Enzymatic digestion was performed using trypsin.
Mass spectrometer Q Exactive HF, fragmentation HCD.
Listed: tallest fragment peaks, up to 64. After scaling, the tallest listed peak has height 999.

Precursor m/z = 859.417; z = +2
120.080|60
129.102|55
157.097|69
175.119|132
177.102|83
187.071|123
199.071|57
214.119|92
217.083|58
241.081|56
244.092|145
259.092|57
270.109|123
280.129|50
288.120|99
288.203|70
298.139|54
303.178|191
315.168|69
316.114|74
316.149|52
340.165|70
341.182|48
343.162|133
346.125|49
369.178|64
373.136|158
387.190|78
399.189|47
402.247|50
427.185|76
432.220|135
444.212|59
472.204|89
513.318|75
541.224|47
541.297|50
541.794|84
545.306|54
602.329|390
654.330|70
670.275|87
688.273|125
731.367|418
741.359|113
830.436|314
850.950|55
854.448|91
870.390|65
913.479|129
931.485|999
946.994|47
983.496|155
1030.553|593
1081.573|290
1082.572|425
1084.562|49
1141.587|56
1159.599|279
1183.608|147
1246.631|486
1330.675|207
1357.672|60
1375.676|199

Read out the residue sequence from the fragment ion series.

The precursor, m/z 859.417 with charge state 2+, has neutral mass 1716.819 Da.

y series, reading in from the C-terminus, initial value water plus a proton (19.018):
y1 175.119: +156.101 = R
y(n) 303.178: +128.059 = a gap consistent with Q, or A + G
y(n) 432.220: +129.042 = E
y(n) 545.306: +113.086 = L/I
y(n) 602.329: +57.023 = G
y(n) 731.367: +129.038 = E
y(n) 830.436: +99.069 = V
y(n) 931.485: +101.049 = T
y(n) 1030.553: +99.068 = V
y(n) 1159.599: +129.046 = E
y(n) 1246.631: +87.032 = S
y(n) 1375.676: +129.045 = E
The whole peptide (MH+) lies 342.15 above the last y ion, matching unidentified residues

b ladder as read from the N-terminus, with a proton (1.007) as the base:
b(n) 157.097: +156.090 = a gap consistent with R, or G + V
b(n) 214.119: +57.022 = G
b(n) 343.162: +129.043 = E
b(n) 472.204: +129.042 = E
b(n) 688.273: +216.069 = a gap consistent with D + T, or E + S

From these steps alone: {156.090}GEESEVTVEGLE{128.059}R. Any L could be I.

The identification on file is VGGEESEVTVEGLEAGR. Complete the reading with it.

Gap 156.090 -> VG (156.090)
Gap 128.059 -> AG (128.059)
Calculated mass 1716.817 Da; observed 1716.819 Da.

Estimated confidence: high
Fragment assignments: 129.102 -> a_2, 157.097 -> b_2, 175.119 -> y_1, 187.071 -> internal GE, 214.119 -> b_3, 241.081 -> internal EE-H2O, 244.092 -> internal GGE, 259.092 -> internal EE, 298.139 -> internal SEV-H2O, 303.178 -> y_3, 315.168 -> a_4, 316.114 -> internal GEE, 316.149 -> internal SEV, 343.162 -> b_4, 346.125 -> internal EES, 373.136 -> internal GGEE, 432.220 -> y_4, 444.212 -> a_5, 472.204 -> b_5, 541.224 -> b_6-H2O, 545.306 -> y_5, 602.329 -> y_6, 670.275 -> b_7-H2O, 688.273 -> b_7, 731.367 -> y_7, 830.436 -> y_8, 870.390 -> b_9-H2O, 913.479 -> y_9-H2O, 931.485 -> y_9, 1030.553 -> y_10, 1141.587 -> y_11-H2O, 1159.599 -> y_11, 1246.631 -> y_12, 1357.672 -> y_13-H2O, 1375.676 -> y_13
Probably co-isolated: ESAVFTVELSHDNIR (2+), giving 217.083 -> b_2, 288.120 -> b_3, 288.203 -> y_2, 387.190 -> b_4, 402.247 -> y_3, 654.330 -> y_5, 741.359 -> y_6, 854.448 -> y_7, 983.496 -> y_8, 1183.608 -> y_10, 1330.675 -> y_11